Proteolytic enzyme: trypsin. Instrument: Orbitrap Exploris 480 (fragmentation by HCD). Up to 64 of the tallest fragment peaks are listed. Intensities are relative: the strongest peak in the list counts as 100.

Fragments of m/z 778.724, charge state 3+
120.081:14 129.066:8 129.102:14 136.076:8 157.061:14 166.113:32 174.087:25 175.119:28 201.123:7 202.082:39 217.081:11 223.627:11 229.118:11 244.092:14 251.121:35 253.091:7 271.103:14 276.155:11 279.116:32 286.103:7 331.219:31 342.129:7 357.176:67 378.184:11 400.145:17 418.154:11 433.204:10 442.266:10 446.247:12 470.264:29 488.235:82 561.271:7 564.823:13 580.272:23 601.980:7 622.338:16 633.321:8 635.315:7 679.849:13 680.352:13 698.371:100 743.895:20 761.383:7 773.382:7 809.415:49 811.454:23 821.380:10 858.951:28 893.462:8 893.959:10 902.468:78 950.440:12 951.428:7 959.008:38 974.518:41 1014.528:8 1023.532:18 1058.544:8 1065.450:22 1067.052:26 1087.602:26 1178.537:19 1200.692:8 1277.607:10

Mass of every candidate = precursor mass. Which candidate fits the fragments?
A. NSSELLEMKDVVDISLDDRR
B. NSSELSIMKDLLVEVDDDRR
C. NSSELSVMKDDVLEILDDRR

C
Ion types: b and y; matched: 14 for A, 13 for B and 18 for C.

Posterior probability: 99%
Assignments: 902.468 (y15^2), 809.415 (y13^2), 202.082 (b2), 959.008 (y16^2), 166.113 (y2^2), 331.219 (y2), 858.951 (y14^2), 175.119 (y1), 1067.052 (y18^2), 174.087 (a2), 743.895 (y12^2), 1023.532 (y17^2), 400.145 (b4-18), 622.338 (y10^2), 271.103 (b3-18), 680.352 (y11^2 M+1), 564.823 (y9^2), 679.849 (y11^2), 446.247 (y3), 217.081 (int. SE), 223.627 (y3^2), 418.154 (b4), 893.959 (y15-17^2), 893.462 (y15-18^2), 1014.528 (y17-18^2), 201.123 (int. LS), 561.271 (y4)
Likely co-fragmented peptide: LDQLIYIPLPDEK, 2+, precursor 778.93. Ions: 229.118 (b2), 276.155 (y2), 357.176 (b3), 488.235 (y4), 698.371 (y6), 811.454 (y7), 974.518 (y8), 1087.602 (y9), 1200.692 (y10)